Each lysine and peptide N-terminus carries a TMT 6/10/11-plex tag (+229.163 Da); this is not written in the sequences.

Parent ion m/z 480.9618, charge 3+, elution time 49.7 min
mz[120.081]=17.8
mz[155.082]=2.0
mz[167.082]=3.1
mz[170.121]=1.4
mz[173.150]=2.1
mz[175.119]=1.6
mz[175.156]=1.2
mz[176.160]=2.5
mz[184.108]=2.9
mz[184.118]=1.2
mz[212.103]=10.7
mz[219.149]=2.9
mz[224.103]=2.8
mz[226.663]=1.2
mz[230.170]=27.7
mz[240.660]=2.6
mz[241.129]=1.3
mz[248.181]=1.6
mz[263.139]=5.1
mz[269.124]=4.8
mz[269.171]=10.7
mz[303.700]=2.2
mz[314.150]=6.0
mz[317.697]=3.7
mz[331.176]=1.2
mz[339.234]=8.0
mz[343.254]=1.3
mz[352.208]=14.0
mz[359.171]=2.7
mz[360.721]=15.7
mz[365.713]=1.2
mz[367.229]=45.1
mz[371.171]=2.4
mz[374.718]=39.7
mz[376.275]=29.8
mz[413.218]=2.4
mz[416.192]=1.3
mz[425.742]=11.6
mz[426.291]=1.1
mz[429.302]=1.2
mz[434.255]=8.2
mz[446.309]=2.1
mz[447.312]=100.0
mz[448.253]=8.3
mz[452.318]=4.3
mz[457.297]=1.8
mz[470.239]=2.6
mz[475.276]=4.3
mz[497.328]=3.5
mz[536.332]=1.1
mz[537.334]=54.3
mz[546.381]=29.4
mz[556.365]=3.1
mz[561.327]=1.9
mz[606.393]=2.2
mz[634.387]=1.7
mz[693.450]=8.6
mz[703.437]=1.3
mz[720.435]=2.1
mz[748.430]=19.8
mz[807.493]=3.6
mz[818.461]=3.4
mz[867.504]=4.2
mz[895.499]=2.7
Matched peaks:
376.275 → y1
447.312 → y2
546.381 → y3
693.450 → y4
807.493 → y5
367.229 → b1
184.118 → b1(2+)
240.660 → b2(2+)
537.334 → b3
269.171 → b3(2+)
634.387 → b4
317.697 → b4(2+)
748.430 → b5
374.718 → b5(2+)
895.499 → b6
448.253 → b6(2+)
429.302 → y2-H2O
365.713 → b5-H2O(2+)
339.234 → a1
452.318 → a2
606.393 → a4
720.435 → a5
867.504 → a6
155.082 → internal GP
184.108 → internal PN-CO
212.103 → internal PN
269.124 → internal GPN
359.171 → internal PNF
416.192 → internal GPNF
120.081 → immonium F
230.170 → tag ion
Peptide call: HLGPNFVAK, 99%
Monoisotopic mass: 1439.8655 Da
Error: -1.3 ppm
Intensity explained: 79%
Bond coverage: 8 of 8
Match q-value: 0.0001
Protein's organism: Drosophila melanogaster
Measured neutral mass: 1439.864 Da
Order taken from the database: none

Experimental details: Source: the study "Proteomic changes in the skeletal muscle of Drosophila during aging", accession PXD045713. Species of origin: Drosophila melanogaster. Experimental condition: run type: fraction series; strain: w1118; material: thorax (skeletal muscle), male; mixed conditions: age 1 week and 8 weeks; fraction: 6. Proteins were proteolysed with trypsin. Note that the data were acquired on Orbitrap Fusion with HCD fragmentation.